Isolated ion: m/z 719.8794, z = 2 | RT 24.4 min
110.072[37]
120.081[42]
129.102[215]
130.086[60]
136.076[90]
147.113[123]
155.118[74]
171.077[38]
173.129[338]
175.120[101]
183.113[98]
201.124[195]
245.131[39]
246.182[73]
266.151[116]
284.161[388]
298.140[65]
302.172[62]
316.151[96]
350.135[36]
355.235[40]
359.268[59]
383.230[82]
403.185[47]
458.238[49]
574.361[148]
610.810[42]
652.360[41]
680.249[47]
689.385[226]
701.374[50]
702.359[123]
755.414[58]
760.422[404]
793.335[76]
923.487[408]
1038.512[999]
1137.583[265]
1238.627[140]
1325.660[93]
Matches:
- LSTVDYADSQIVK (secure)
Modified residues: none
Precursor error: +6.3 ppm
Source protein: Dihydropteroate synthase, DHPS:Dihydropteroate synthase-related protein synthase-related protein (MMP1580, Q6LWX4)
Measured neutral mass: 1437.744 Da
Residues whose order the peaks leave open: S9-Q10
Peak labels:
- 129.102: y1-H2O
- 130.086: y1-NH3
- 136.076: Y immonium
- 147.113: y1
- 173.129: a2
- 183.113: b2-H2O
- 201.124: b2
- 246.182: y2
- 284.161: b3-H2O
- 298.140: int. TVD-H2O
- 302.172: b3
- 316.151: int. TVD
- 350.135: int. DYA
- 359.268: y3
- 383.230: b4-H2O
- 403.185: int. STVD
- 574.361: y5
- 610.810: y11-H2O 2+
- 689.385: y6
- 760.422: y7
- 923.487: y8
- 1038.512: y9
- 1137.583: y10
- 1238.627: y11
- 1325.660: y12

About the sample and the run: The study's record names Nitratidesulfovibrio vulgaris str. Hildenborough and Methanococcus maripaludis S2. Experimental condition: treatment: monoculture; material: whole cells; medium: CCMA medium, anaerobic, 37 °C; time: stationary phase. The peptides come from proteins digested with trypsin. Mass spectrometer Orbitrap Exploris 480, fragmentation HCD.